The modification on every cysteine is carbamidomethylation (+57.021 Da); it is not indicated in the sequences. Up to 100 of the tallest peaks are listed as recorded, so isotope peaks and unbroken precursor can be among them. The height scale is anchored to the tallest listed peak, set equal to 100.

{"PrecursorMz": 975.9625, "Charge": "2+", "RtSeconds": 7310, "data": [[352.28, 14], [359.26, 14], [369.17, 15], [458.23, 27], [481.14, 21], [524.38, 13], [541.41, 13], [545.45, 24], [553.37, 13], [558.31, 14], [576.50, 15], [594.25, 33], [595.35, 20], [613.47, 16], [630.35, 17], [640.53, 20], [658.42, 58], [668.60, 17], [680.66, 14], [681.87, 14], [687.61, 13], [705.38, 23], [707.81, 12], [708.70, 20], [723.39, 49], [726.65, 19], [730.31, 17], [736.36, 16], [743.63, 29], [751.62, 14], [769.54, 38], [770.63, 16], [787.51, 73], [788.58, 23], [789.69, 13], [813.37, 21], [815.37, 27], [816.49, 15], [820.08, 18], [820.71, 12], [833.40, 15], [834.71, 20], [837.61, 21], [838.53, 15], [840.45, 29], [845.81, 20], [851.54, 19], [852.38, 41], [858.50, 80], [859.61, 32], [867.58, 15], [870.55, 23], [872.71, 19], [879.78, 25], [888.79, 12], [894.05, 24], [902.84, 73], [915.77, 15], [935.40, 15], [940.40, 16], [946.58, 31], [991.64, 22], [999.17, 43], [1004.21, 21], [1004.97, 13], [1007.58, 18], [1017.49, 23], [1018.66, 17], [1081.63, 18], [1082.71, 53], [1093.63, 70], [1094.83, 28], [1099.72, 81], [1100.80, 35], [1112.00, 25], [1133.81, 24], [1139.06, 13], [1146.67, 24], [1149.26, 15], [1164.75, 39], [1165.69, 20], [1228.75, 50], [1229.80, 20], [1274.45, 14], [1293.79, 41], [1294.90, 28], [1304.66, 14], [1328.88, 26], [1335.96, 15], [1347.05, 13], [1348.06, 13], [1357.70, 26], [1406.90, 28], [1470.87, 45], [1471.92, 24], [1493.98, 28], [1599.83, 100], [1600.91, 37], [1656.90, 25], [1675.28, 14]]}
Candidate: DDKVSLEALQEELEGFE (0.99)
Error: -0.1 ppm; Share of listed intensity explained: 53%; Bond coverage: 13 of 16; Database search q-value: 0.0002; Organism: Schizosaccharomyces pombe; Neutral mass: 1949.910 Da
Peaks accounted for:
y(3)+ 352.28
b(3)+ 359.26
b(4)+ 458.23
b(5)+ 545.45
y(5)+ 594.25
b(6)-H2O+ 640.53
b(6)+ 658.42
y(6)-H2O+ 705.38
y(6)+ 723.39
b(7)-H2O+ 769.54
b(7)-H2O+ M+1 770.63
b(7)+ 787.51
b(7)+ M+1 788.58
b(8)-H2O+ 840.45
y(7)+ 852.38
b(8)+ 858.50
b(8)+ M+1 859.61
b(16)++ 902.84
b(10)-H2O+ 1081.63
y(9)+ 1093.63
b(10)+ 1099.72
b(10)+ M+1 1100.80
y(10)-H2O+ 1146.67
y(10)+ 1164.75
y(10)+ M+1 1165.69
b(11)+ 1228.75
b(11)+ M+1 1229.80
y(11)+ 1293.79
y(11)+ M+1 1294.90
b(12)+ 1357.70
y(12)+ 1406.90
b(13)+ 1470.87
b(13)+ M+1 1471.92
b(14)+ 1599.83
b(14)+ M+1 1600.91
b(15)+ 1656.90

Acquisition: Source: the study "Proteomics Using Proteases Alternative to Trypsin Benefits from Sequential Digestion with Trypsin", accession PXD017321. The sample originates from Schizosaccharomyces pombe OY26. The sample: strain: oy26; material: whole cell lysate; extract: in-gel digest with AspN. Protease for the digest: Asp-N. These are CID spectra acquired on LTQ Orbitrap Elite. Fragment tolerance: 0.5 m/z.